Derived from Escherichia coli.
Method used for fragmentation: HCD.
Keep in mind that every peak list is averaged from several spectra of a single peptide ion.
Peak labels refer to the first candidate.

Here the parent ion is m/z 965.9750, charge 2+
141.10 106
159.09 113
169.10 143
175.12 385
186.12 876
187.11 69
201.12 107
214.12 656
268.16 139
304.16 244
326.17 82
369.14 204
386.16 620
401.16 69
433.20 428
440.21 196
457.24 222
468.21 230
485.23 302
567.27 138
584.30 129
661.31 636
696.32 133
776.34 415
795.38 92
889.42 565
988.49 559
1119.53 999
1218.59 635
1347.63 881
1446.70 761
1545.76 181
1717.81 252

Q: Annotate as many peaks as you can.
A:
| m/z | ion |
|---|---|
| 175.12 | y1 +R |
| 304.16 | y2 +E |
| 433.20 | y3 +E |
| 661.31 | y5 +ID |
| 776.34 | y6 +D |
| 889.42 | y7 +L |
| 988.49 | y8 +V |
| 1119.53 | y9 +M |
| 1218.59 | y10 +V |
| 1347.63 | y11 +E |
| 1446.70 | y12 +V |
| 1545.76 | y13 +V |
| 1717.81 | y15 +GD |
| 214.12 | b2 +NV |
| 386.16 | b4 +GD |
| 485.23 | b5 +V |
| 584.30 | b6 +V |
| 369.14 | b4-NH3 |
| 468.21 | b5-NH3 |
| 567.27 | b6-NH3 |
| 696.32 | b7-NH3 |
| 795.38 | b8-NH3 |
| 186.12 | a2 |
| 457.24 | a5 |

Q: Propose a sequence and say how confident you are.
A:
  NVGDVVEVMVLDIDEER - 99%

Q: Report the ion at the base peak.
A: The peak at m/z 1119.53 is y9: the last 9 residues (MVLDIDEER), charge 1+.